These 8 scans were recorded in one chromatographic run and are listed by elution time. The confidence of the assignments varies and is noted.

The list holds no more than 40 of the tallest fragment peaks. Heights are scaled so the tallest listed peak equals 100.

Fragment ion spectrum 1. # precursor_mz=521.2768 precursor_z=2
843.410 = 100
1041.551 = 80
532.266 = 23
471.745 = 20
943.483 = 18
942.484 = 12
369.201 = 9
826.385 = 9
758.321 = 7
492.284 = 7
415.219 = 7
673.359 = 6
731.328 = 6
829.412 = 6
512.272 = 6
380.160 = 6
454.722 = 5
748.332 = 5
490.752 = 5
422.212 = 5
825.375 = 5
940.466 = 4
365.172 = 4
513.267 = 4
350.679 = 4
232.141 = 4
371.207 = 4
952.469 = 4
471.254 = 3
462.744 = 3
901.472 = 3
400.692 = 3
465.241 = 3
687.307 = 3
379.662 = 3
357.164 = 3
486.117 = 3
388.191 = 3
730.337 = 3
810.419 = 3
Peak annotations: 232.141 y2, 369.201 y3, 422.212 y7^2+, 462.744 y8-18^2+, 471.745 y8^2+, 492.284 b5-18, 512.272 parent-18^2+, 532.266 y4, 673.359 b6, 730.337 y6, 810.419 b7, 826.385 y7-17, 843.410 y7, 942.484 y8, 1041.551 parent
Hits: {"VVLT(-h2o)DYHGR": "low, 50%", "VVLTD(-h2o)YHGR": "very low, 30%"}
Observed mass: 1040.539 Da

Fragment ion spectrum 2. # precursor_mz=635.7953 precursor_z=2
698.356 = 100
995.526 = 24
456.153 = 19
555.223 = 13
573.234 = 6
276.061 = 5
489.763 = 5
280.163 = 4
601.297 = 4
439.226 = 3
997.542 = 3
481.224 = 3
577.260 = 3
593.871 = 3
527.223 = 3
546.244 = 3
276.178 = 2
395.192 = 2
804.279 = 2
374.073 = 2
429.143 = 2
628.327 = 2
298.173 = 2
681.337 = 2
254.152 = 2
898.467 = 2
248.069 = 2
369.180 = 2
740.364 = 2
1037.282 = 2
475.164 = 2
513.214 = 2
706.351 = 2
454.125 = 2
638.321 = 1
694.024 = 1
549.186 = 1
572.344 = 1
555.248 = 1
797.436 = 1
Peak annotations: 248.069 a2, 276.061 b2, 280.163 PTV-18 internal, 298.173 PTV internal, 456.153 b4-18, 489.763 y10-17^2+, 555.223 b5-18, 573.234 b5, 601.297 y6, 681.337 y7-17, 698.356 y7, 797.436 y8, 898.467 y9, 995.526 y10
Hits: {"DC(cam)PTVPGPASNR": "fairly high, 90%"}
Protein: Thrombospondin type 3 repeat-containing protein (SAMN05444388_109118, A0A1M5S404); Residues: 342-353; Observed mass: 1269.576 Da

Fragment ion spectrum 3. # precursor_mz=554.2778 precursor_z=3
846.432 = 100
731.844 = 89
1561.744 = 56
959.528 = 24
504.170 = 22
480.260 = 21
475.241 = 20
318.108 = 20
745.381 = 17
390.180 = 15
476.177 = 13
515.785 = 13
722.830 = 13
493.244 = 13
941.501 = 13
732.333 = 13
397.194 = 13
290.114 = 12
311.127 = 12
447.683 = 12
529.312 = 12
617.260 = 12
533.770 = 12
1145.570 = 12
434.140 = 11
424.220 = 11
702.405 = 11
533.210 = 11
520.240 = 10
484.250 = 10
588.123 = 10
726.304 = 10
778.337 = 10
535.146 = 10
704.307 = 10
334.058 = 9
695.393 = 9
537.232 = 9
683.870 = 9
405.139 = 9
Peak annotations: 318.108 N(-nh3)GY internal, 480.260 y8^2+, 515.785 y9^2+, 529.312 y4, 722.830 y13-18^2+, 731.844 y13^2+, 745.381 y6, 846.432 y7, 941.501 y8-18, 959.528 y8, 1145.570 y10, 1561.744 y14
Hits: {"VVN(-nh3)GYDAITTDKPER": "medium, 70%"}
Observed mass: 1659.812 Da

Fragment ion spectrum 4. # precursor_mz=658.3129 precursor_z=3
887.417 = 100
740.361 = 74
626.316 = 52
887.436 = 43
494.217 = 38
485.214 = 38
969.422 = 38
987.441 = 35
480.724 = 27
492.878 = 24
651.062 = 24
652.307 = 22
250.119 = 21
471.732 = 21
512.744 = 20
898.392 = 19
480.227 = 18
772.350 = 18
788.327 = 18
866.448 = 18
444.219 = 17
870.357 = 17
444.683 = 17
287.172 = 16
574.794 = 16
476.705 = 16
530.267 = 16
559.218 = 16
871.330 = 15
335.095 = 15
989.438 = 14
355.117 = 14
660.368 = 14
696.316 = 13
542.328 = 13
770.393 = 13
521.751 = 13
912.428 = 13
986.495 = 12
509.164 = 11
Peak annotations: 444.219 y7^2+, 444.683 b8^2+, 485.214 b9-18^2+, 494.217 b9^2+, 626.316 y5, 652.307 parent-18^3+, 740.361 y6, 770.393 y13-18^2+, 870.357 b8-18, 871.330 b8-17, 887.417 y7, 969.422 b9-18, 986.495 y8, 987.441 b9
Hits: {"EDGNEKTNVVFNYTNTK": "fairly high, 90%"}
Protein: SusC-like TonB-dependent receptor (Fjoh_0403, A5FMY7); Residues: 370-386; Observed mass: 1971.917 Da

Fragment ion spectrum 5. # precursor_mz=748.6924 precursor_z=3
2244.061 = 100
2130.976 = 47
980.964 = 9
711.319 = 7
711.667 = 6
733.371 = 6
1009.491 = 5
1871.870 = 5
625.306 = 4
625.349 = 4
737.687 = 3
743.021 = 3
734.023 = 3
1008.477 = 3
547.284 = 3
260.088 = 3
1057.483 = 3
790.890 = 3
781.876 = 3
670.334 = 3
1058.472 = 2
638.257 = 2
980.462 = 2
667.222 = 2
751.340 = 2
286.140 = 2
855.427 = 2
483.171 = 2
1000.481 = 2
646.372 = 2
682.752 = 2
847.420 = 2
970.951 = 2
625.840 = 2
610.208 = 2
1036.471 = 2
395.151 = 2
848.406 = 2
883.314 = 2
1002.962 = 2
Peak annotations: 260.088 N(deam)GS internal, 286.140 b3, 733.371 y12^2+, 743.021 parent-17^3+, 781.876 y13-17^2+, 970.951 b17^2+, 1008.477 y17^2+, 1057.483 y18-17^2+, 1871.870 y15, 2130.976 y18, 2244.061 parent
Hits: {"IN(deam)GSYENSESFRDVVKNER": "low, 50%", "INGSYEN(deam)SESFRDVVKNER": "very low, 5%"}
Observed mass: 2243.055 Da

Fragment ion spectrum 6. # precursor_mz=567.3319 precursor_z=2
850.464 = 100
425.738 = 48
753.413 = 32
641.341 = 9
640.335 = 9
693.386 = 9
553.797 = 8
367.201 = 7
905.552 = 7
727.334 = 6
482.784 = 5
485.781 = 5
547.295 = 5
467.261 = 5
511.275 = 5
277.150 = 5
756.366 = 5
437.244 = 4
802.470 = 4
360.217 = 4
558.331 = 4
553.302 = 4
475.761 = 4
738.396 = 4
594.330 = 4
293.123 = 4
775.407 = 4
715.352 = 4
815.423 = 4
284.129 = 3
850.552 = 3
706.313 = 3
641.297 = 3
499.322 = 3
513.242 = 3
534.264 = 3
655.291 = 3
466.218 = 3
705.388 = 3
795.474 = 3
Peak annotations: 277.150 y5^2+, 367.201 y3, 425.738 y8^2+, 553.302 y5, 558.331 parent-18^2+, 640.335 y6, 753.413 y7, 850.464 y8
Hits: {"GLIPLSSVGYK": "high, 99%"}
Protein: Long-chain fatty acid transport protein (Fjoh_1412, A5FK27); Residues: 116-126; Observed mass: 1132.649 Da

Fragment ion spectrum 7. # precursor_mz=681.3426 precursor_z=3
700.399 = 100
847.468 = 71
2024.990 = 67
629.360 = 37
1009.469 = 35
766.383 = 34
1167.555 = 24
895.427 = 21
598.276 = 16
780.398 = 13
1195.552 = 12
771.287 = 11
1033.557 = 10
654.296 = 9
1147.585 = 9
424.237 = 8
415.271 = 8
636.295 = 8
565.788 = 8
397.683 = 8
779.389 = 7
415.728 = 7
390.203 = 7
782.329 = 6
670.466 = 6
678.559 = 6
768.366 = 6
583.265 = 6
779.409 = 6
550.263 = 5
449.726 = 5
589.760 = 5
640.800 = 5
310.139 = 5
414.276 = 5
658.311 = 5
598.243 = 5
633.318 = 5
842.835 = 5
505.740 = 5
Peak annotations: 414.276 y4, 415.728 y8-17^2+, 424.237 y8^2+, 565.788 y10-17^2+, 589.760 b11-17^2+, 598.276 b11^2+, 629.360 y6, 700.399 y7, 766.383 b8, 847.468 y8, 895.427 b9, 1009.469 b10, 1033.557 y9, 1147.585 y10, 1167.555 a11, 1195.552 b11
Hits: {"GATHSQALENWFANTPGLK": "fairly high, 90%"}
Observed mass: 2041.006 Da

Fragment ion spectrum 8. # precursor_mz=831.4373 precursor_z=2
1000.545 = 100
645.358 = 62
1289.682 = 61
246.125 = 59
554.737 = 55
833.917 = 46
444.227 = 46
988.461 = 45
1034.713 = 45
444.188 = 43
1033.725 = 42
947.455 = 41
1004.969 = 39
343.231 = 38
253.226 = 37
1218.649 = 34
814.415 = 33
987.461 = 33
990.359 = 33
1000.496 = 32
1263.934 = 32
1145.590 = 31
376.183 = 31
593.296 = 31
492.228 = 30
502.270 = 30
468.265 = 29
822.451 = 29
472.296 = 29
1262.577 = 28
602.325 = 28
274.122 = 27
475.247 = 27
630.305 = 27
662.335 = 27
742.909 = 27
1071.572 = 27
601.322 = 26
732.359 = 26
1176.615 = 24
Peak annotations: 246.125 a2, 274.122 b2, 376.183 y3, 444.227 b4, 601.322 y11-17^2+, 645.358 y6, 662.335 b6, 742.909 y14-17^2+, 1000.496 b9-17, 1000.545 y9, 1071.572 y10, 1218.649 y11, 1289.682 y12
Hits: {"C(cam)LVAFANQLGVIDNK": "fairly high, 85%"}
Observed mass: 1660.860 Da

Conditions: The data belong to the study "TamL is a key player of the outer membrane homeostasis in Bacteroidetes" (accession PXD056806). Species: Flavobacterium johnsoniae. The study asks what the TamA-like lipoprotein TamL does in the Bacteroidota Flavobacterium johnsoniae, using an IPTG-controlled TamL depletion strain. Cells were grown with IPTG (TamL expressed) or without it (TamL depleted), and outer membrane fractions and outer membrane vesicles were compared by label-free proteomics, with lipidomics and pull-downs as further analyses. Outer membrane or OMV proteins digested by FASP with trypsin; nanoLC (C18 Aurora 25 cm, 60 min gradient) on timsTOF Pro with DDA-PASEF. Protein cleavage by trypsin. Instrument = timsTOF Pro.